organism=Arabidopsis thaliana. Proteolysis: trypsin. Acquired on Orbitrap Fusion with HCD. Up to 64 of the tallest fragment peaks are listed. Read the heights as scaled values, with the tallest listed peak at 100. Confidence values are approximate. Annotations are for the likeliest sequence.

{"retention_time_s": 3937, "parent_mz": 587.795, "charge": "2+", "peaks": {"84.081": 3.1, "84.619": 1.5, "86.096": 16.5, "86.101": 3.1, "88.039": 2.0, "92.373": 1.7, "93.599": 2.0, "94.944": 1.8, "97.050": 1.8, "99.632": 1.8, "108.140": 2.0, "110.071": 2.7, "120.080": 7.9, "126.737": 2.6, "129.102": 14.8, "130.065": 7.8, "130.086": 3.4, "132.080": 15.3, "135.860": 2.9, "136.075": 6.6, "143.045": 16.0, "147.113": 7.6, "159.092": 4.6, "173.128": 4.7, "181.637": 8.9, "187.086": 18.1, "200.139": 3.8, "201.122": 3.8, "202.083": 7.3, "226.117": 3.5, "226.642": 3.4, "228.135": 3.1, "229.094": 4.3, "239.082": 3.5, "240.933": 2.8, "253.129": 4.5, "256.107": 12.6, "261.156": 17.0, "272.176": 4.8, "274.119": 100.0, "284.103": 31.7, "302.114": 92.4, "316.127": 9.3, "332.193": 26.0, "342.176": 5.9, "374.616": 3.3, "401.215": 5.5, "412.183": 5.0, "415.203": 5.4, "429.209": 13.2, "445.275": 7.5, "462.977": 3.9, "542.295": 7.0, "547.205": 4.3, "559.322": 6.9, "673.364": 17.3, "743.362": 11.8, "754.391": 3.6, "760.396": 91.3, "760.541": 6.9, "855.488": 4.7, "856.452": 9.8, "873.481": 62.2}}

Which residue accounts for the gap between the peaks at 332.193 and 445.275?
Difference 113.082, in line with leucine or isoleucine (L/I) (residue mass 113.084).

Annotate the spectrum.
y1 +K 147.11
y2 +N 261.16
y3 +A 332.19
y4 +I 445.28
y5 +N 559.32
y6 +N 673.36
y7 +S 760.40
y8 +L 873.48
b2 +DW 302.11
b3 +L 415.20
y1-H2O 129.10
y1-NH3 130.09
y5-NH3 542.30
y7-NH3 743.36
y8-NH3 856.45
b2-H2O 284.10
a1 88.04
a2 274.12
int. LS-CO 173.13
int. NI-CO 200.14
int. LS 201.12
int. SN 202.08
int. NI 228.14
int. NN 229.09
int. SNN 316.13
int. NNI 342.18
int. LSNN 429.21
immonium K-NH3 84.08
immonium L/I 86.10
immonium W 159.09

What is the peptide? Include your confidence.
DWLSNNIANK, probability 0.99

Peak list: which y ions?
y1, y2, y3, y4, y5, y6, y7 and y8.

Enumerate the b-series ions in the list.
b2 and b3.

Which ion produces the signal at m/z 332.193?
The signal at m/z 332.193 is annotated y3: the last 3 residues (ANK), charge 1+.

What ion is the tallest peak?
At m/z 274.119 the ion is a2, which denotes the first 2 residues (DW), charge 1+, minus CO.